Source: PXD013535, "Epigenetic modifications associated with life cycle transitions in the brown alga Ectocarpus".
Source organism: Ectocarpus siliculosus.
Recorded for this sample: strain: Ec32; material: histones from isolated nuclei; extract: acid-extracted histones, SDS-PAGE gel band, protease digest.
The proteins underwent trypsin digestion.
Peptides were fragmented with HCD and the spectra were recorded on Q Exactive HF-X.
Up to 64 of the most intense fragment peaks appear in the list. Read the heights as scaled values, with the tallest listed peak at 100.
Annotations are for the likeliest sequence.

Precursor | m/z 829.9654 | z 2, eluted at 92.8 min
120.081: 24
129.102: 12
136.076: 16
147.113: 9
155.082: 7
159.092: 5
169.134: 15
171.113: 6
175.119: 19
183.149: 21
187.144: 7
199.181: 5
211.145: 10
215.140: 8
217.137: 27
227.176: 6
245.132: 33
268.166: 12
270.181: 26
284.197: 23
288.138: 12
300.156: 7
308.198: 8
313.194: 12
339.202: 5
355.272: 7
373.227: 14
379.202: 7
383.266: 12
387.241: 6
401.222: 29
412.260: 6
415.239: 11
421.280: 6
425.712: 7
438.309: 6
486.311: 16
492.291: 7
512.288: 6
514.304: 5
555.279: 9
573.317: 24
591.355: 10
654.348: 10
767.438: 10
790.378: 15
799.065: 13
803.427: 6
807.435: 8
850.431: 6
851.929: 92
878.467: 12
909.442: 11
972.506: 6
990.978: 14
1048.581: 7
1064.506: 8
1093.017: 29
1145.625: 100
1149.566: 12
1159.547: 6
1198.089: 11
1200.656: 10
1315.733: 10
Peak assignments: 147.113 -> y1+ | 379.202 -> y3+ | 492.291 -> y4+ | 591.355 -> y5+ | 807.435 -> y7+ | 878.467 -> y8+ | 1048.581 -> y10+ | 1145.625 -> y11+ | 573.317 -> y11++ | 1315.733 -> y13+ | 245.132 -> b2+ | 401.222 -> b4+ | 514.304 -> b5+ | 129.102 -> y1-H2O+ | 217.137 -> a2+ | 373.227 -> a4+ | 486.311 -> a5+ | 268.166 -> internal GLP | 270.181 -> internal VGL | 288.138 -> internal MVG | 339.202 -> internal PGLA | 555.279 -> internal PGLATD
Ranked matches: {"LMVGLPGLATDVITMK": 0.99}
Modifications: none
Calculated mass: 1657.9147 Da
Matched intensity: 43%
Bonds covered: 11 of 15
From protein: Proteasome subunit beta (Esi_0339_0017, D7FY33)
Protein positions: 49-64